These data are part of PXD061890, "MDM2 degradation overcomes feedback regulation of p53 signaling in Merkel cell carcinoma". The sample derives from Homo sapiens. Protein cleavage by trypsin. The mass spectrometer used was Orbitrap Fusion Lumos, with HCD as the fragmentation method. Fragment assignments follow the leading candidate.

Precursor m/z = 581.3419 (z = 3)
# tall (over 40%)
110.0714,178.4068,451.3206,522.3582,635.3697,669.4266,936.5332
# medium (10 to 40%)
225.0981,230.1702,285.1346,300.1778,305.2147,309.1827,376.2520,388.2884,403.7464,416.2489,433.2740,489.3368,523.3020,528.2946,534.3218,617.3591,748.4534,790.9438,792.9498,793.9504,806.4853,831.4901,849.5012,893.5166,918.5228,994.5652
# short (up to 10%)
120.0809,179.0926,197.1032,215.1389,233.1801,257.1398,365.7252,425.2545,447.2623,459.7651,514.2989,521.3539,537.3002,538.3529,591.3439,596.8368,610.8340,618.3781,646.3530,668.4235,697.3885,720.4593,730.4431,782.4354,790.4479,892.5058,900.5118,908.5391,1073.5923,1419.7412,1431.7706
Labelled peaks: immonium H = 110.0714, immonium F = 120.0809, int. SH-CO = 197.1032, int. TI = 215.1389, int. SH = 225.0981, int. HF-CO = 257.1398, int. HF = 285.1346, tag ion = 305.2147, y4^2 = 403.7464, b1 = 433.2740, y5^2 = 447.2623, y1 = 451.3206, y2 = 522.3582, b7-H2O^2 = 528.2946, b2 = 534.3218, b7^2 = 537.3002, b8^2 = 610.8340, b3-H2O = 617.3591, b3 = 635.3697, b9^2 = 646.3530, y3 = 669.4266, a4 = 720.4593, b4-H2O = 730.4431, b4 = 748.4534, y4 = 806.4853, b5-H2O = 831.4901, b5 = 849.5012, y5 = 893.5166, a6 = 908.5391, b6-H2O = 918.5228, b6 = 936.5332, y6 = 994.5652, b7 = 1073.5923
Peptide matches:
- (+304.21)-QTTITSHFAK(+304.21), probability 99%
Calculated monoisotopic mass: 1741.0020 Da
Error: +1.1 ppm
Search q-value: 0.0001
Source protein: DNA (cytosine-5)-methyltransferase 1 (DNMT1, P26358)
Position in protein: 164-173
Organism: Homo sapiens